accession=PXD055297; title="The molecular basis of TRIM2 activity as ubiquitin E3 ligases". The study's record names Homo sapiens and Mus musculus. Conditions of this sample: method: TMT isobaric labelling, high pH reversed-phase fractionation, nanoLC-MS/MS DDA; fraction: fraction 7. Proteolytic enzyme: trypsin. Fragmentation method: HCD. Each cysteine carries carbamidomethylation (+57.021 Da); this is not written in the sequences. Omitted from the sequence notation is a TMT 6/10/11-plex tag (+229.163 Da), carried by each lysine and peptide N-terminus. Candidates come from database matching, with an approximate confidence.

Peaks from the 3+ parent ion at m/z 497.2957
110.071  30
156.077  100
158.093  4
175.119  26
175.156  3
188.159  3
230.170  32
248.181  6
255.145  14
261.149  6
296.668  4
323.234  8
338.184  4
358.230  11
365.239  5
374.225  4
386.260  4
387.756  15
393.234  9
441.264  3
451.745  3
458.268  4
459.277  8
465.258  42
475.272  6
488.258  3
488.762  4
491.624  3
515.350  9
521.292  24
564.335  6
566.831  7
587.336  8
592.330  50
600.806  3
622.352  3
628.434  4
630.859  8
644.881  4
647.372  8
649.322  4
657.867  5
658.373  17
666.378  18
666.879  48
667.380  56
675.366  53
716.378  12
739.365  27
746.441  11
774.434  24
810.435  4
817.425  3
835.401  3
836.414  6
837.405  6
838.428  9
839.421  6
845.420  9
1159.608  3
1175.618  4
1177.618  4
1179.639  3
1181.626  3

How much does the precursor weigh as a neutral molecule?
The value is 1488.865 Da, the product of (m/z − 1.00728) and 3.

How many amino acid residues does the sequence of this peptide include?
The peptide has 8 residues.

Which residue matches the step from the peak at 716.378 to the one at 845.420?
The gap is 129.042, which matches glutamate (E), residue mass 129.043.

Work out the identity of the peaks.
230.170 (tag ion), 175.119 (y1), 387.756 (y4²⁺), 716.378 (b4), 358.230 (b1), 515.350 (y2-NH3), 845.420 (b5), 459.277 (b2), 323.234 (y3²⁺), 587.336 (b3), 566.831 (y7²⁺), 628.434 (y3-NH3), 158.093 (y1-NH3), 491.624 (prec-NH3³⁺), 817.425 (a5), 441.264 (b2-H2O)

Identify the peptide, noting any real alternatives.
QTQEEIKR
Confidence in the match: 99%